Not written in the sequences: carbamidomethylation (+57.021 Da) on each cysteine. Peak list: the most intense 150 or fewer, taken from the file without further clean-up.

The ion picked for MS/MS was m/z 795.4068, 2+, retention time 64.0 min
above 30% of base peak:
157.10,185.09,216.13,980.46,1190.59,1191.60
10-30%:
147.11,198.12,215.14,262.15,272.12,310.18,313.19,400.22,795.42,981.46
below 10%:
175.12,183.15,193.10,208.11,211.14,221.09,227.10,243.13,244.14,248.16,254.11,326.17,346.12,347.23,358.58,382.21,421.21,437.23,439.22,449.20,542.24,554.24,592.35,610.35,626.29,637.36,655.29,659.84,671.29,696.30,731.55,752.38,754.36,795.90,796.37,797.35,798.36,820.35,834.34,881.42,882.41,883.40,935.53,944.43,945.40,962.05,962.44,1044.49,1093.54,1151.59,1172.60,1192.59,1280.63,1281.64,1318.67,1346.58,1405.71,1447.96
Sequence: SPSKPLPEVTDEYK (prob. 99%)
Modified residues: none
Formula: C71H112N16O25
Calculated mass: 1588.7985 Da
Precursor mass error: +0.4 ppm
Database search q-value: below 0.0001
Organism: Homo sapiens
Precursor neutral mass: 1588.799 Da
Residues the ladder does not order: S1-P2
Ion assignments: 147.11 = y1 | 310.18 = y2 | 439.22 = y3 | 554.24 = y4 | 655.29 = y5 | 754.36 = y6 | 883.40 = y7 | 980.46 = y8 | 1093.54 = y9 | 1190.59 = y10 | 1318.67 = y11 | 659.84 = y11²⁺ | 1405.71 = y12 | 185.09 = b2 | 272.12 = b3 | 400.22 = b4 | 610.35 = b6 | 935.53 = b9 | 1151.59 = b11 | 1280.63 = b12 | 421.21 = y3-H2O | 962.44 = y8-H2O | 1172.60 = y10-H2O | 254.11 = b3-H2O | 382.21 = b4-H2O | 592.35 = b6-H2O | 157.10 = a2 | 183.15 = PL-CO internal | 198.12 = SK-H2O internal | 211.14 = PL internal | 216.13 = SK internal | 227.10 = PE internal | 313.19 = PSK internal | 326.17 = PEV internal | 346.12 = TDE internal | 437.23 = PLPE internal | 542.24 = PEVTD internal | 981.46 = y8 isotope | 1191.60 = y10 isotope | 1281.64 = b12 isotope

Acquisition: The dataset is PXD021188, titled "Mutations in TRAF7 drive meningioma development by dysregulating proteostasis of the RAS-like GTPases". The sample was prepared from Homo sapiens. Digestion was done with trypsin. Instrument | Q Exactive HF.